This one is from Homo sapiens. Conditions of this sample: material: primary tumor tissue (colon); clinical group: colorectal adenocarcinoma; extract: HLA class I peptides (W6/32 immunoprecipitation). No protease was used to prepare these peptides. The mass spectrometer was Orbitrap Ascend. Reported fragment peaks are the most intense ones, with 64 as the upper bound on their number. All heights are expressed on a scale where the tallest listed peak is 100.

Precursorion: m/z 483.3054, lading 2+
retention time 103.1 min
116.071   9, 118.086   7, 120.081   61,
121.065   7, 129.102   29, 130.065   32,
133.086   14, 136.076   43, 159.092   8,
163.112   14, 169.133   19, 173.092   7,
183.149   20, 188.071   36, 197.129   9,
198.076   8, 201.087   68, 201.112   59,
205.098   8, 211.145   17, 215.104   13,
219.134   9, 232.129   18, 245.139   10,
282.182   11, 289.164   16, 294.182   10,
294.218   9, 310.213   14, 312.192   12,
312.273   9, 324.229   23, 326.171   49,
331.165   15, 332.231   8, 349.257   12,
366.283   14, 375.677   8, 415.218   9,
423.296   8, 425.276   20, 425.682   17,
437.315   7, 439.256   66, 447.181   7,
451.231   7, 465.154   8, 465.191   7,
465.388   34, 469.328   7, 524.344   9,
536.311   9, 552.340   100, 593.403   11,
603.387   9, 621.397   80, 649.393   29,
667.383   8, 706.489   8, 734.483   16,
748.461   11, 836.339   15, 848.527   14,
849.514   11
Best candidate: LPLTPVINV
Posterior probability: 99%
Also possible: none in contention
Explained intensity: 20% | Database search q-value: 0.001 | Protein: Storkhead-box protein 1 (STOX1, Q6ZVD7) | Position in protein: 981-989 | Species: Homo sapiens | Residues whose order the peaks leave open: L1-P2, P5-V6
What each peak is:
621.397 b6
324.229 b3
183.149 a2
425.276 b4
232.129 y2
211.145 b2
734.483 b7
848.527 b8
215.104 y2-17
593.403 a6
603.387 b6-18
706.489 a7
118.086 y1